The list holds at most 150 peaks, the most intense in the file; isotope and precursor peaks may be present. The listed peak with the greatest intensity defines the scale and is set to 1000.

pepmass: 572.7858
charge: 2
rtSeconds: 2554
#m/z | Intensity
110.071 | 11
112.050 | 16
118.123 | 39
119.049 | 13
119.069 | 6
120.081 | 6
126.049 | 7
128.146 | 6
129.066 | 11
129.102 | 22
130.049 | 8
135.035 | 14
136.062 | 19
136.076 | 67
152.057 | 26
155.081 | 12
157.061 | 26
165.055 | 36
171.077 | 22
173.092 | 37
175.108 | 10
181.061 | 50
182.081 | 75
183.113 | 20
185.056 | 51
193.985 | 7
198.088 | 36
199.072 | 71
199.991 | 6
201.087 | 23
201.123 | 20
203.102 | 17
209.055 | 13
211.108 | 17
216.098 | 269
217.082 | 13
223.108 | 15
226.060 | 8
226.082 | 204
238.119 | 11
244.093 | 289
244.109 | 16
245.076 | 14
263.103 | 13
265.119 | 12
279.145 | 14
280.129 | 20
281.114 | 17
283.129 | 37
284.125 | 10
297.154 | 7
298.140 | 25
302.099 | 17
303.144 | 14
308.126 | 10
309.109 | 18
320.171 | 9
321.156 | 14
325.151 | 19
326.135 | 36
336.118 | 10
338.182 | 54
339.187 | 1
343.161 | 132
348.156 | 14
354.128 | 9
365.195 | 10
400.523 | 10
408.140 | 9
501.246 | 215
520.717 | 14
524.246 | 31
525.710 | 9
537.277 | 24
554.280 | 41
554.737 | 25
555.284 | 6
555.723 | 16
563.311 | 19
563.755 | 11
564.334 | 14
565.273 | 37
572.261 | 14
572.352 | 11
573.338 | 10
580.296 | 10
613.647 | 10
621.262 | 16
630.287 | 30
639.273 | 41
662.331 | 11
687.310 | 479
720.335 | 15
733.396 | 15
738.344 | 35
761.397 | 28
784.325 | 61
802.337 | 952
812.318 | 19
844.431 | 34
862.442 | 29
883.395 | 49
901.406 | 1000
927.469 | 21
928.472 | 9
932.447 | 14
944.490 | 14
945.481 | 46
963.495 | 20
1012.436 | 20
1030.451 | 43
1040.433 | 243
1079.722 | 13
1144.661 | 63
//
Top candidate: AEINHPVTTY
Posterior probability: 90%
Modifications: none; Calculated monoisotopic mass: 1143.5560 Da; Explained intensity: 9%; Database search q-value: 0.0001; Protein: Carboxypeptidase D (CPD, O75976); Protein positions: 817-826
Peak labels:
182.081	y1
136.076	Y immonium
945.481	b9-H2O
283.129	y2
173.092	a2
565.273	b5
844.431	b8-H2O
862.442	b8
761.397	b7
537.277	a5
201.087	b2
927.469	y8-NH3
963.495	b9
733.396	a7
944.490	y8
265.119	y2-H2O
110.071	H immonium
662.331	b6
580.296	y5
928.472	y8-NH3 M+1
Looks chimeric with: NEVDGEYRY (2+, m/z 572.75): b2 244.093, y2 338.182, b3 343.161, y3 501.246, y4 630.287, y5 687.310, y6 802.337, y7 901.406, y8 1030.451

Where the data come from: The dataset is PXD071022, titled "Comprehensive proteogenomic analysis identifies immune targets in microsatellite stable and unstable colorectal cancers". The specimen is from Homo sapiens. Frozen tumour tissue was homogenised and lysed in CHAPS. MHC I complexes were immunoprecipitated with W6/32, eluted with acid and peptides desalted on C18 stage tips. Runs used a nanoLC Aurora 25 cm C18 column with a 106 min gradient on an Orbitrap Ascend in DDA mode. The sample: material: primary tumor tissue (sigmoid colon); clinical group: colon adenocarcinoma; extract: HLA class I peptides (W6/32 immunoprecipitation). Protease treatment was omitted before the peptides were measured. Spectra were acquired on Orbitrap Ascend.